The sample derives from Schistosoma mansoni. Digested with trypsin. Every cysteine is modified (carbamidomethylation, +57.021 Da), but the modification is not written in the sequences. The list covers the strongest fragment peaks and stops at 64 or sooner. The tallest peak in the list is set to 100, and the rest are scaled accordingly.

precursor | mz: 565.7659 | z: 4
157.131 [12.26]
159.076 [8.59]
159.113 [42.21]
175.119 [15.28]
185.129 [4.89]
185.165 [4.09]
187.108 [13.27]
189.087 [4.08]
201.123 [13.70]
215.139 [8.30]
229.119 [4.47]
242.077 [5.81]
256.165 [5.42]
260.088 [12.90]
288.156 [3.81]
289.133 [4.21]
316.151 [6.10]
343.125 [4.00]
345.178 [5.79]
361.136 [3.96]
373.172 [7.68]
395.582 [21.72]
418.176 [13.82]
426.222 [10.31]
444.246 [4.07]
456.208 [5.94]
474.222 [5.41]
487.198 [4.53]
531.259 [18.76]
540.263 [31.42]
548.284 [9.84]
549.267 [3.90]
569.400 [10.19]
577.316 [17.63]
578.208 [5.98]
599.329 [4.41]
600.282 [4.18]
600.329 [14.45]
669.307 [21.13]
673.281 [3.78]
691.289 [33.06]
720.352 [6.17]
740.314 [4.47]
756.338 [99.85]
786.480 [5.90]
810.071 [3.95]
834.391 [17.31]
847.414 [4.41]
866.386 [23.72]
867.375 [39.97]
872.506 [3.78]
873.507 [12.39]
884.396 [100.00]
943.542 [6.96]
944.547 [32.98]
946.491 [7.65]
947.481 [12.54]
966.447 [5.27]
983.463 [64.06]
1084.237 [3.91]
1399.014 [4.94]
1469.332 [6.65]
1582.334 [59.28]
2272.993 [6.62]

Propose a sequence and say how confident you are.
CKELCLTGSDLVQSENHNR [secure]

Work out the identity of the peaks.
884.396 -> y7, 756.338 -> y6, 983.463 -> y8, 867.375 -> y7-NH3, 691.289 -> b5, 540.263 -> y4, 866.386 -> y7-H2O, 669.307 -> y5, 531.259 -> b4, 175.119 -> y1, 418.176 -> b3, 201.123 -> internal DL-CO, 260.088 -> internal GSD, 426.222 -> y3, 159.076 -> internal TG, 215.139 -> internal LT, 373.172 -> internal GSDL, 316.151 -> internal SDL, 242.077 -> internal GSD-H2O, 966.447 -> y8-NH3, 229.119 -> internal DL, 289.133 -> b2, 361.136 -> internal TGSD, 673.281 -> b5-H2O